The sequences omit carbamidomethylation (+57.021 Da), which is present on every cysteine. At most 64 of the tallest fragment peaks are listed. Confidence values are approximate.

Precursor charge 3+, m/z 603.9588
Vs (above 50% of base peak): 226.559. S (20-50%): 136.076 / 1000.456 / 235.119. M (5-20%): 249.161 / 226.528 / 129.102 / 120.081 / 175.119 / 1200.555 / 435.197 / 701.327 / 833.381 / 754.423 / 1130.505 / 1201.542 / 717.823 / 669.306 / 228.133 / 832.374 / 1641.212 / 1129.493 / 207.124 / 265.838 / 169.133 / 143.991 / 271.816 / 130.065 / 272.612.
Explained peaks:
y1 175.119
y5 701.327
y6 832.374
y8 1000.456
y9 1129.493
y10 1200.555
y11++ 669.306
y12++ 717.823
a2 249.161
internal PHAE 435.197
Y immonium 136.076
y9 13C 1130.505
Matches:
  IYVPHAEPAMAEYYR [0.99]
PTMs: none
Theoretical neutral mass: 1808.8556 Da
Precursor error: -0.6 ppm
Intensity explained: 38%
Bonds covered: 8 of 14
Protein: Trehalase (FOMPIDRAFT_96258, S8FJS7)
Protein positions: 205-219

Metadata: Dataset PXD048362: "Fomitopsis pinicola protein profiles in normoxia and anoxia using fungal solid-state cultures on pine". The sample originates from Fomitopsis pinicola. Protease used: trypsin. These spectra were measured on Orbitrap Exploris 480.